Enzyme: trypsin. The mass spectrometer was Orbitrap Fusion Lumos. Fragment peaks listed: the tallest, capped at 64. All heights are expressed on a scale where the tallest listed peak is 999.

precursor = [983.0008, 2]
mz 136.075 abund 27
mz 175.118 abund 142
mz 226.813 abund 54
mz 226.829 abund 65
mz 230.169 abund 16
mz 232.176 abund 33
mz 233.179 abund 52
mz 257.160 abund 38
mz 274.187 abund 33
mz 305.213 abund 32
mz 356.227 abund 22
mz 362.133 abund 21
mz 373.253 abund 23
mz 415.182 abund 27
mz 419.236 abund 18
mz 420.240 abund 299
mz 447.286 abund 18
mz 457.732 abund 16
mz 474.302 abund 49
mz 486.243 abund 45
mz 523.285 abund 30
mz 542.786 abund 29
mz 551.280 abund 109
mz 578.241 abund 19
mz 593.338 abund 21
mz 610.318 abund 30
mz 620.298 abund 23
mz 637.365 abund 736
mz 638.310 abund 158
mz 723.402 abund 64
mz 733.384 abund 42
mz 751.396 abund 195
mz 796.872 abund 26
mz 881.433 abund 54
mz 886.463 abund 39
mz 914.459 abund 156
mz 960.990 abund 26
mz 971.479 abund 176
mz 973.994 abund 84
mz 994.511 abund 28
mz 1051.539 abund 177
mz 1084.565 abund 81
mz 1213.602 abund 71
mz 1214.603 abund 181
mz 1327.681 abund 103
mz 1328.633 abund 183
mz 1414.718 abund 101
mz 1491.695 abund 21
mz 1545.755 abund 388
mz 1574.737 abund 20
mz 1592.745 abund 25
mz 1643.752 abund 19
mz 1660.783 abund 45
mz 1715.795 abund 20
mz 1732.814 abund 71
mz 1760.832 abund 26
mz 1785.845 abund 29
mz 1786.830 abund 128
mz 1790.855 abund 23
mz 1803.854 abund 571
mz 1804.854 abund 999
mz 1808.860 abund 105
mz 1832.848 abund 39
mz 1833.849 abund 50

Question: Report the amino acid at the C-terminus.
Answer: It is arginine (R).

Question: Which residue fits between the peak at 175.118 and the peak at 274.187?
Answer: The residue matching the gap of 99.069 is valine (V), residue mass 99.068.

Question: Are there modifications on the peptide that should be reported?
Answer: Yes, the peptide has a TMTpro tag on the N-terminus.

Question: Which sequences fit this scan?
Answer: (tmtpro)-DMSLYGLEDYTVVR
P(correct): 0.99

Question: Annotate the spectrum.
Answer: y1 (175.118); y2 (274.187); y3 (373.253); y4 (474.302); y5 (637.365); y7 (881.433); y8 (994.511); y9 (1051.539); y10 (1214.603); y11 (1327.681); y12 (1414.718); y13 (1545.755); b1 (420.240); b2 (551.280); b3 (638.310); b4 (751.396); b5 (914.459); b6 (971.479); b7 (1084.565); b8 (1213.602); b9 (1328.633); b10 (1491.695); b11 (1592.745); y2-NH3 (257.160); y3-NH3 (356.227); b3-H2O (620.298); b4-H2O (733.384); b11-H2O (1574.737); a2 (523.285); a3 (610.318); a4 (723.402); a5 (886.463); precursor-H2O++ (973.994); internal GLED (415.182); Y immonium (136.075); whole tag (305.213)

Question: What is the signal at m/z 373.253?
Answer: The ion y3 accounts for m/z 373.253: the last 3 residues (VVR), charge 1+.

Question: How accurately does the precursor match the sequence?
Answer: Using the theoretical m/z of 983.0016, one obtains an error of -0.8 ppm.

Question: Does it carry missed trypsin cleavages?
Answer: None present.

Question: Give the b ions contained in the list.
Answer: b1, b2, b3, b4, b5, b6, b7, b8, b9, b10 and b11.